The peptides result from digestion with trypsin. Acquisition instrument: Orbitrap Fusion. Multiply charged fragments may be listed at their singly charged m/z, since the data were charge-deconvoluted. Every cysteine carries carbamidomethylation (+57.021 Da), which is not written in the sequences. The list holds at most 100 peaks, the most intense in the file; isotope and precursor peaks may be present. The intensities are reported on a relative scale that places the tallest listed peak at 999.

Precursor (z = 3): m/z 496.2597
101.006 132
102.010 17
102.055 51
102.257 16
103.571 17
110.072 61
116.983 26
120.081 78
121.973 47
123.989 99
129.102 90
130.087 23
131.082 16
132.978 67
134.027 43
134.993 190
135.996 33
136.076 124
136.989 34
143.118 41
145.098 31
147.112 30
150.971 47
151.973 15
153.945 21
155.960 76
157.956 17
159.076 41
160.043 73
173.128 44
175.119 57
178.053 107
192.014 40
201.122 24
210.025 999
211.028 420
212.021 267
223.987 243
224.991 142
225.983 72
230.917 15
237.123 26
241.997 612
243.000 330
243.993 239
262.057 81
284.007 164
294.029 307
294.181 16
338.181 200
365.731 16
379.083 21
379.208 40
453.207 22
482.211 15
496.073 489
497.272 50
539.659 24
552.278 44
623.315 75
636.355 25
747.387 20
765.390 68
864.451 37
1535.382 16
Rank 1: LHQLESGVAVDYR
Certainty: high
Close rivals: n/a
Modified residues: none; Bonds covered: 7 of 12; Stretches of unproven order: L1-Q3, L4-G7
Fragment ions: y2 at 338.181; imm. Y at 136.076; y5 at 623.315; b7 at 765.390; imm. H at 110.072; y1 at 175.119; imm. E at 102.055; y4 at 552.278; b3 at 379.208; b8 at 864.451; y3 at 453.207; b7-H2O at 747.387